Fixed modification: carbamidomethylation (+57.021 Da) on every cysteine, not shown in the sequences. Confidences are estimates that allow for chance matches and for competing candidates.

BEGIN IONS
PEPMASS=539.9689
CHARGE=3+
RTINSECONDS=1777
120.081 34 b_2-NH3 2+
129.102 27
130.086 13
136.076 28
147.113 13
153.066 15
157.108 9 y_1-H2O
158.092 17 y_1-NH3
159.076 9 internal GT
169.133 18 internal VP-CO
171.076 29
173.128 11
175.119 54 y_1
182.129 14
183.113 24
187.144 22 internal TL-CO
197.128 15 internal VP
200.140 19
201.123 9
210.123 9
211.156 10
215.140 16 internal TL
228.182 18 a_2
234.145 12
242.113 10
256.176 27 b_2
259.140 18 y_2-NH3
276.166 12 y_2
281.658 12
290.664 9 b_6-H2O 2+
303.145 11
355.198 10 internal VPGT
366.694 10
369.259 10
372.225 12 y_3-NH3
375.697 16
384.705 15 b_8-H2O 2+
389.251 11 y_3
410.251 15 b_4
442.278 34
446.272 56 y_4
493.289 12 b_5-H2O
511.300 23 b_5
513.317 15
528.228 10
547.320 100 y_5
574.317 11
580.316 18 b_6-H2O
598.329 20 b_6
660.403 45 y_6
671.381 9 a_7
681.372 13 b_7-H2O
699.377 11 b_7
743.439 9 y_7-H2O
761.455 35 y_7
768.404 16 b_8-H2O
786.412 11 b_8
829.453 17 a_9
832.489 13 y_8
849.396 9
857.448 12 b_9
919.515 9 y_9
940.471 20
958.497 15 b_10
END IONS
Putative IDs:
- RVPGTSTSATLTGLTR (99%)
PTMs: none | Molecular formula: C67H120N22O24 | Calculated monoisotopic mass: 1616.8846 Da | Error: +0.2 ppm | Backbone bonds with an ion: 13 of 15 | Protein match: Fibronectin (FN1, P02751) | Observed mass: 1616.885 Da | Order not fixed by the main ion series: R1-V2, P3-G4

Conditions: The sample was taken from Homo sapiens. Tandem mass spectra were obtained by HCD.